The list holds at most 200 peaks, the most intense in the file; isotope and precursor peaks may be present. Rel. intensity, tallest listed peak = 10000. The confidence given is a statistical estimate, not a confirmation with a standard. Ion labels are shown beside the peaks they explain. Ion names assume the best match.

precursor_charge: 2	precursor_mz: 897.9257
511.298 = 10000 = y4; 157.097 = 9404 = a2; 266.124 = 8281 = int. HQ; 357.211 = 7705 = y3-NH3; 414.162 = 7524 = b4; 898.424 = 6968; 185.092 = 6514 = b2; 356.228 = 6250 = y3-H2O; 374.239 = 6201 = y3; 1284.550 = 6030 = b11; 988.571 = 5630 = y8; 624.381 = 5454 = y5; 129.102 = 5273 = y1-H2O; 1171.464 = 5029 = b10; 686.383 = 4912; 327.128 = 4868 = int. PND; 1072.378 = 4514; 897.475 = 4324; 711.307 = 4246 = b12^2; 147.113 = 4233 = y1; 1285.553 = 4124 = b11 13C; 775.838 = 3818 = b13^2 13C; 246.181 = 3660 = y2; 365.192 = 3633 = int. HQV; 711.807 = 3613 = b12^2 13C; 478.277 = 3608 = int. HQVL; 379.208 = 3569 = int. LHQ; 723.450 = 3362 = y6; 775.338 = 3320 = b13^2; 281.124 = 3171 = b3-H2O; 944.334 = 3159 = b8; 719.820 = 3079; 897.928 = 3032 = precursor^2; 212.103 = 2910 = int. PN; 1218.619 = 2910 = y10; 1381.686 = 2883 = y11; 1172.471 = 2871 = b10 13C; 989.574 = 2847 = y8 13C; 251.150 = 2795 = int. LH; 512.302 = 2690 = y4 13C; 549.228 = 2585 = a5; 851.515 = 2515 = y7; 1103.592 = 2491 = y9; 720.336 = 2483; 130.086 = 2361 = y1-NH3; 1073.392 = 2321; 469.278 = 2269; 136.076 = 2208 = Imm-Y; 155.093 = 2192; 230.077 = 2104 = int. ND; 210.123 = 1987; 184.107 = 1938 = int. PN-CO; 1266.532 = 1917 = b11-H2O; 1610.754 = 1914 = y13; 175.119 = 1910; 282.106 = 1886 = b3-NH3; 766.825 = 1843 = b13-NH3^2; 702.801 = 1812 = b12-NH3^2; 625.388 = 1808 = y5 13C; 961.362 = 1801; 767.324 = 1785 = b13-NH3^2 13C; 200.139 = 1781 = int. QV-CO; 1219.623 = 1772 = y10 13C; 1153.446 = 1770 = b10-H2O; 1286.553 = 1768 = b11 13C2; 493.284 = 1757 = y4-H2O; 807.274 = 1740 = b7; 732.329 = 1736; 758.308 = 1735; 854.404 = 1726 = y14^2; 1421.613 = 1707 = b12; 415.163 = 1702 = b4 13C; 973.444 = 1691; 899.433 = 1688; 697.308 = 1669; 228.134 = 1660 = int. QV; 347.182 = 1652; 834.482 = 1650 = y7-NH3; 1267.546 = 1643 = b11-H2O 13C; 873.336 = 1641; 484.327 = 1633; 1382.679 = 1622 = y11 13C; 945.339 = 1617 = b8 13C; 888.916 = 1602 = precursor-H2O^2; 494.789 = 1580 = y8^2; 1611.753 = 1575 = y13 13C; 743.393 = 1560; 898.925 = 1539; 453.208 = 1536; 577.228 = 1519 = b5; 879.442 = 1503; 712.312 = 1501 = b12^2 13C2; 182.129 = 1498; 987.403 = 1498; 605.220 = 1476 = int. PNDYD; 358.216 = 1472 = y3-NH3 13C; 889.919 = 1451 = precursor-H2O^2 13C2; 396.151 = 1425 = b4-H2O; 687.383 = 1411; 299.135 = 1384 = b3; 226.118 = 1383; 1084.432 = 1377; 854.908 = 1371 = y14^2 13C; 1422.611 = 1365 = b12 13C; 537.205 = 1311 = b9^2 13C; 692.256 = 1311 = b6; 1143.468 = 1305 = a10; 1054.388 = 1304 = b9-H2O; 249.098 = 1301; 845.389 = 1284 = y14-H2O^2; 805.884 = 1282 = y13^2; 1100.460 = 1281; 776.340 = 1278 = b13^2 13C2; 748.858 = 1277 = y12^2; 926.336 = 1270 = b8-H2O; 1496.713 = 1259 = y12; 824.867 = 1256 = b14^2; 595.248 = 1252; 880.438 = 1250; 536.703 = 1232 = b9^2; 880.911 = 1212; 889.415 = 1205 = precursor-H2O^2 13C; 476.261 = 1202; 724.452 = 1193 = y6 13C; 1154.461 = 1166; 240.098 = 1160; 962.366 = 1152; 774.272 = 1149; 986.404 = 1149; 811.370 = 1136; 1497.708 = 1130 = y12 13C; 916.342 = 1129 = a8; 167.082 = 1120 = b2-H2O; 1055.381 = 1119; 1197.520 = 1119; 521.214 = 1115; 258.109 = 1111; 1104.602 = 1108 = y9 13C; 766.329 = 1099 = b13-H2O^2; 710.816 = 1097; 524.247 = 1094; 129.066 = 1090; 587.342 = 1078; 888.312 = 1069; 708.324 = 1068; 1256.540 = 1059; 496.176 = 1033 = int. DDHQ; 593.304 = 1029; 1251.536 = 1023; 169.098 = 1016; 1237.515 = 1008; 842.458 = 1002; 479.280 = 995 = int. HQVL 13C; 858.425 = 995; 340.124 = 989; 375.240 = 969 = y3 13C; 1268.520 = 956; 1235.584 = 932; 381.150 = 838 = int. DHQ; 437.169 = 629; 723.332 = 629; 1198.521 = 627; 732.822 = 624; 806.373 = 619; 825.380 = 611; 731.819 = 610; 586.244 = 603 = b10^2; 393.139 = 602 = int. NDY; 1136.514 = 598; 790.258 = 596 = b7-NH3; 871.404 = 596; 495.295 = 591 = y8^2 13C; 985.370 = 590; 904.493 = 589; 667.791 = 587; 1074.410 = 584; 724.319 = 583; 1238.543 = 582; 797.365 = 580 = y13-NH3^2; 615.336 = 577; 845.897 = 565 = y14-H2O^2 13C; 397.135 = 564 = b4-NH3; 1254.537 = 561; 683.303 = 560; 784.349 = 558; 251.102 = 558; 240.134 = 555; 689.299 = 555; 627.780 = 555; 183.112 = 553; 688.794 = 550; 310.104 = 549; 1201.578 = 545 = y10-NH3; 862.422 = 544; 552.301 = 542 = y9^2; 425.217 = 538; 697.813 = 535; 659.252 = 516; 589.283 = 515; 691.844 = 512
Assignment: SPNDYDDHQVLHQVK (0.99)
PTMs: none | Elemental formula: C77H115N23O27 | Theoretical neutral mass: 1793.8333 Da | Matched intensity: 69% | Source protein: Myosin-3 (MYO3, P36006) | Taxon: Saccharomyces cerevisiae

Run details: Taxonomy: Saccharomyces cerevisiae. Sample conditions: material: purified Dot1p protein (gel band). Proteins were proteolysed with trypsin. Spectra were acquired on Q Exactive HF.